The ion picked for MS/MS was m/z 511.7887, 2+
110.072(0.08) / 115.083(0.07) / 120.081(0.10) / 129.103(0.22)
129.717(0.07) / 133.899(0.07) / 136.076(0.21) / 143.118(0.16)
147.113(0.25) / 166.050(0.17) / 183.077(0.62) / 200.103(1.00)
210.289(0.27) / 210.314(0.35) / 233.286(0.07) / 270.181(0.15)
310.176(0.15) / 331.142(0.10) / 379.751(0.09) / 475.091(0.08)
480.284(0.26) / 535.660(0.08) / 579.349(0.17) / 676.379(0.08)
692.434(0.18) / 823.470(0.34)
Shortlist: {"AQMIVGLYK": 0.99}
Modifications: none
Calculated mass: 1021.5630 Da
Precursor mass error: -0.2 ppm
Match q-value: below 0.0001
Measured neutral mass: 1021.563 Da
Residues the ladder does not order: A1-Q2, G6-L7
Peak annotations: y1-H2O (129.103) | imm Y (136.076) | y1 (147.113) | b2-NH3 (183.077) | b2 (200.103) | IVG internal (270.181) | y2 (310.176) | b3 (331.142) | y4 (480.284) | y5 (579.349) | y6 (692.434) | y7 (823.470)

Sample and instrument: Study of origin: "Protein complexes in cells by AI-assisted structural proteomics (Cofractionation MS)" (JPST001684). The sample derives from Bacillus subtilis subsp. subtilis str. 168. Conditions of this sample: strain: 168. Digestion protease: trypsin. The mass spectrometer was Q Exactive.